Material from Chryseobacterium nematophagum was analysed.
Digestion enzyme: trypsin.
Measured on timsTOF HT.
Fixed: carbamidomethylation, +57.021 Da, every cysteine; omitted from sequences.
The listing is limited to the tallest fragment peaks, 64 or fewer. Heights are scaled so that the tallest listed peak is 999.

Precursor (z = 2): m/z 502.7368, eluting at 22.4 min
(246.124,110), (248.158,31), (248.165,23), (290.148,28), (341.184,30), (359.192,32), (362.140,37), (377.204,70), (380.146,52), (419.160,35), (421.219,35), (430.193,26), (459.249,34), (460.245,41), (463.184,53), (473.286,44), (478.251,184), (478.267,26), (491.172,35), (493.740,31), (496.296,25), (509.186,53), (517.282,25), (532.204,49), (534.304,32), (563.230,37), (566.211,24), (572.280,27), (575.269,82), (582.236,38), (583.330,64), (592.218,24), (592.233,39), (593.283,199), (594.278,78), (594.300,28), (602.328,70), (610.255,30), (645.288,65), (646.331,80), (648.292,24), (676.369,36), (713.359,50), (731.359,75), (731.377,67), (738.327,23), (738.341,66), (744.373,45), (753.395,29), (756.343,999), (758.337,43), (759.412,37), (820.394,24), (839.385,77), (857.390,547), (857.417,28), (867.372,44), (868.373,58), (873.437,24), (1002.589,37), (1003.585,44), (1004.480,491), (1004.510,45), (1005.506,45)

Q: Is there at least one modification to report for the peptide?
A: No, there is none to report.

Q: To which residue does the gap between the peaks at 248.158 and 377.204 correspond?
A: The distance between the peaks is 129.046, which fits the residue mass of glutamate (E), 129.043.

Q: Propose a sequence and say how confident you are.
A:
- FTYDTETK - 99%

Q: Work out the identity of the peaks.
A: 756.34 y6 | 857.39 y7 | 593.28 y5 | 478.25 y4 | 575.27 y5-H2O | 839.39 y7-H2O | 377.20 y3 | 509.19 int YDTE | 380.15 int TYD | 460.25 y4-H2O | 359.19 y3-H2O | 248.16 y2 | 610.26 b5-H2O | 738.33 y6-H2O

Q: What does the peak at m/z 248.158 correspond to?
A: m/z 248.158 corresponds to y2, i.e. the last 2 residues (TK), charge 1+.

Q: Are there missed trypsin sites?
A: The peptide contains none.

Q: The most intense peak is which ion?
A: What appears at m/z 756.343 is y6, namely the last 6 residues (YDTETK), charge 1+.